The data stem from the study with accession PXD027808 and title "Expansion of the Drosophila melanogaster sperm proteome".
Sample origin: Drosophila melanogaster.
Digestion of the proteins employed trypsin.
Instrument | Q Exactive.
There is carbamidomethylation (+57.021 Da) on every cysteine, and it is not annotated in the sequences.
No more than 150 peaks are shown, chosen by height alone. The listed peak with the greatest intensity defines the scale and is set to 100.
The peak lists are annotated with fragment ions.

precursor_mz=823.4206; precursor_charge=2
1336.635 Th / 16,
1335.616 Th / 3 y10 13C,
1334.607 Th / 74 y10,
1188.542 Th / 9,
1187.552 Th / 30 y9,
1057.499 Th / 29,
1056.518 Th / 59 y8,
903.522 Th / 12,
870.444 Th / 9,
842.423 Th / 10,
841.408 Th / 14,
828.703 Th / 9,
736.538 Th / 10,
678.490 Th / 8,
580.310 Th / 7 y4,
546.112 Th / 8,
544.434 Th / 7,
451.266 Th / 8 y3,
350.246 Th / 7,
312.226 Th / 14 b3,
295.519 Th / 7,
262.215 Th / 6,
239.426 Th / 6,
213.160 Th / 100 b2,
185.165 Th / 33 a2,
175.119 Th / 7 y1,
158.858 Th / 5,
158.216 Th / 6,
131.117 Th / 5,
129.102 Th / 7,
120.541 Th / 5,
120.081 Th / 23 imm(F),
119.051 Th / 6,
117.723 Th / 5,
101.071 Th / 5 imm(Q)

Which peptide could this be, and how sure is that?
VLVFMSQFNEYIR
Match confidence: 99%

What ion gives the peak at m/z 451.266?
Ion y3 is the peak at m/z 451.266: the last 3 residues (YIR), charge 1+.

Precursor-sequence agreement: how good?
Using the theoretical m/z of 823.4240, one obtains an error of -4.1 ppm.